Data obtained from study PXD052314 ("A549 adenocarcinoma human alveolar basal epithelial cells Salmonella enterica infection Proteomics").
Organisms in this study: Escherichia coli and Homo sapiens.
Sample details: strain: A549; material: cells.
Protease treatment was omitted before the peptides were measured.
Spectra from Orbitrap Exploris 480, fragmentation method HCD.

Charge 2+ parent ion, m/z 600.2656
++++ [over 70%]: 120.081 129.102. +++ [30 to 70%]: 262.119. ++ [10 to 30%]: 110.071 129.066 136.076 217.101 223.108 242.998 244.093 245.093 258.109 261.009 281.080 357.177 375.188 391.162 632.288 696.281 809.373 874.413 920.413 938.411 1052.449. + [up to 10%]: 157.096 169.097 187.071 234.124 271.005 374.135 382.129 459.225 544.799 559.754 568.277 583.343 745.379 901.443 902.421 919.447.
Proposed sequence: FNELKGETM(+15.99)D (confidence 0.99)
Formula: C50H78N12O20S
Backbone bonds with an ion: 6 of 9
Organism: Homo sapiens
Stretches of unproven order: K5-E7, M9-D10
Interpreted peaks: imm(F) 120.081; int(GE) 187.071; a2 234.124; int(NE) 244.093; b2-NH3 245.093; b2 262.119; y2 281.080; int(NEL) 357.177; b3-NH3 374.135; y3 382.129; b3 391.162; y6-CH4SO 632.288; y6 696.281; y7 809.373; y8-CH4SO 874.413; b8-H2O 901.443; b8-NH3 902.421; b8 919.447; y8-H2O 920.413; y8 938.411; y9 1052.449